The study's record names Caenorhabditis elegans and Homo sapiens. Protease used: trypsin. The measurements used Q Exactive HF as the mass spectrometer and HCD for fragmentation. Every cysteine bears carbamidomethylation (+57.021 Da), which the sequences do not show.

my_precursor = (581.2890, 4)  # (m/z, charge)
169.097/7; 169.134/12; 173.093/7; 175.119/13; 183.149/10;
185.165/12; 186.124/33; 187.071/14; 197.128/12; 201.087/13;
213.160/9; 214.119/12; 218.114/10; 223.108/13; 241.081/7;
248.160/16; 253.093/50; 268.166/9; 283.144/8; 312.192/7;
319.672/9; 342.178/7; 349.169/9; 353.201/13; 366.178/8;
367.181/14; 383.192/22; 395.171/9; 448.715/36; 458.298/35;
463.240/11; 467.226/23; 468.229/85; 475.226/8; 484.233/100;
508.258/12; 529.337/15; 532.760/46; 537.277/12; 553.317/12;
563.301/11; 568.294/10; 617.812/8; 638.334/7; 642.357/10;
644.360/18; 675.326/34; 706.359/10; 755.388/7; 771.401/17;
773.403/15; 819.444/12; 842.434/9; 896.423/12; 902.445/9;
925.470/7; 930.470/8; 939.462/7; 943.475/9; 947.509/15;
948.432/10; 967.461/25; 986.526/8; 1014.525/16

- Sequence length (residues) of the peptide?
  Length: 22 residues.

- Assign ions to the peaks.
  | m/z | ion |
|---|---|
| 248.160 | y2 |
| 268.166 | int(APV) |
| 312.192 | int(PLT) |
| 319.672 | b6^2 |
| 383.192 | int(PVAD) |
| 448.715 | b8^2 |
| 458.298 | y4 |
| 475.226 | b9-H2O^2 |
| 484.233 | b9^2 |
| 529.337 | y5 |
| 532.760 | b10^2 |
| 617.812 | b12^2 |
| 638.334 | b6 |
| 644.360 | y6 |
| 675.326 | b13^2 |
| 755.388 | y7-H2O |
| 773.403 | y7 |
| 896.423 | b8 |
| 902.445 | y8 |
| 939.462 | a9 |
| 967.461 | b9 |

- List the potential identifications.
  RVSSAHEEAPVADAEEDAPLTK (confident, 99%)
Further peaks fit a co-eluting peptide: NVQLTESEIK (2+), giving b2 214.119, b3 342.178, y6 706.359, y7 819.444, y8 947.509